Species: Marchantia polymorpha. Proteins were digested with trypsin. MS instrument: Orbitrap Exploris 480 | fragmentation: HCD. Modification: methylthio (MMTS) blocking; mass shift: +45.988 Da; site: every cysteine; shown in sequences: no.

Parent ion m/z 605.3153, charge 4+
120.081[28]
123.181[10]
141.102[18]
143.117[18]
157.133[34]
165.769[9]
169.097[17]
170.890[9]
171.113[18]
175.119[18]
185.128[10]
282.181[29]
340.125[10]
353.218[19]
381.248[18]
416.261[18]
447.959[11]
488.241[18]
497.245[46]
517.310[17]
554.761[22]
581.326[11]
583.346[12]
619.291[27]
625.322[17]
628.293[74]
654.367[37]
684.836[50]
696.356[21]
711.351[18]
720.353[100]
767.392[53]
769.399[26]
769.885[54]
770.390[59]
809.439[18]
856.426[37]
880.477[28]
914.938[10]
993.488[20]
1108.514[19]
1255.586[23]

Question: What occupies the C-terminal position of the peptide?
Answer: R (arginine).

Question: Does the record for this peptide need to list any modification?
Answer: Modifications to report: none.

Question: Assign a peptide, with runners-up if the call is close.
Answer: APLAVEDALVALFDHSDHTLQR
Probability correct: 95%
Lower-ranked matches: n/a

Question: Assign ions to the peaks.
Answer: 120.081 is Imm-F | 141.102 is a_2 | 143.117 is int. AV-CO | 157.133 is int. LA-CO | 169.097 is b_2 | 171.113 is int. AV | 175.119 is y_1 | 185.128 is int. LA | 282.181 is b_3 | 340.125 is int. DHS | 353.218 is b_4 | 381.248 is int. PLAV | 416.261 is y_3 | 488.241 is y_8-H2O++ | 497.245 is y_8++ | 517.310 is y_4 | 554.761 is y_9++ | 581.326 is b_6 | 619.291 is y_10-H2O++ | 625.322 is int. PLAVED | 628.293 is y_10++ | 654.367 is y_5 | 684.836 is y_11++ | 696.356 is b_7 | 711.351 is y_12-H2O++ | 720.353 is y_12++ | 767.392 is b_8 | 769.399 is y_6 | 769.885 is y_13++ | 770.390 is y_13++ 13C | 856.426 is y_7 | 880.477 is b_9 | 993.488 is y_8 | 1108.514 is y_9 | 1255.586 is y_10

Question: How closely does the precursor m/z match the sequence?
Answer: -0.8 ppm, based on a calculated m/z of 605.3158.

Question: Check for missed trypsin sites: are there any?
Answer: Count: 0.

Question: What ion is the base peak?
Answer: You are looking at y_12++ at m/z 720.353, which corresponds to the last 12 residues (ALFDHSDHTLQR), charge 2+.

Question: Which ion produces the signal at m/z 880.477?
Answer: What appears at m/z 880.477 is b_9, namely the first 9 residues (APLAVEDAL), charge 1+.